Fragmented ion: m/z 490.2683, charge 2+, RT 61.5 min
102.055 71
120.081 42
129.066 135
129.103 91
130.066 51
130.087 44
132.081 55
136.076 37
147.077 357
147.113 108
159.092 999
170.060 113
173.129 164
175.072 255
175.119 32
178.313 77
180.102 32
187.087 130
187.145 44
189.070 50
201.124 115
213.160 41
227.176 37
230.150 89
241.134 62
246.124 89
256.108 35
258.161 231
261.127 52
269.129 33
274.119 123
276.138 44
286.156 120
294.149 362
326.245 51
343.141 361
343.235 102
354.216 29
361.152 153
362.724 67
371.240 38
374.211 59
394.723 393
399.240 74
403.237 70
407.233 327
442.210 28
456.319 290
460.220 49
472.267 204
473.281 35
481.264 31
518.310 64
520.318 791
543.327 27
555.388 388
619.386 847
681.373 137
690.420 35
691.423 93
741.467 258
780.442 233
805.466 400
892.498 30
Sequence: SSWVLLM[Oxidation]K, probability 99%
Modifications: oxidation on M7
Theoretical neutral mass: 978.5208 Da
Share of listed intensity explained: 79%
Bond coverage: 7 of 7
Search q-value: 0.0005
Protein match: Alpha-1-antitrypsin (SERPINA1, P01009)
Location: 260-267
Precursor neutral mass: 978.522 Da
Peptide ends: one end was not made by the enzyme
Marked peaks: {"147.113": "y1", "294.149": "y2", "407.233": "y3", "520.318": "y4", "619.386": "y5", "805.466": "y6", "403.237": "y6²⁺", "892.498": "y7", "175.072": "b2", "361.152": "b3", "460.220": "b4", "129.103": "y1-H2O", "130.087": "y1-NH3", "230.150": "y2-CH4SO", "276.138": "y2-H2O", "343.235": "y3-CH4SO", "456.319": "y4-CH4SO", "555.388": "y5-CH4SO", "741.467": "y6-CH4SO", "371.240": "y6-CH4SO²⁺", "394.723": "y6-NH3²⁺", "343.141": "b3-H2O", "442.210": "b4-H2O", "147.077": "a2", "481.264": "p-H2O²⁺", "213.160": "internal-VL", "227.176": "internal-LL", "246.124": "internal-SW-CO", "256.108": "internal-SW-H2O", "258.161": "internal-WV-CO", "261.127": "internal-LM[Oxidation]", "274.119": "internal-SW", "286.156": "internal-WV", "326.245": "internal-VLL", "374.211": "internal-LLM[Oxidation]", "399.240": "internal-WVL", "473.281": "internal-VLLM[Oxidation]", "159.092": "imm W"}

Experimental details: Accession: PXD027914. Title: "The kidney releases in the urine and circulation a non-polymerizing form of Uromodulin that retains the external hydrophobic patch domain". Organism: Homo sapiens. Experimental condition: method: Orbitrap Fusion Lumos, trypsin digest, EThcD. Protease for the digest: trypsin. Fragmented by HCD.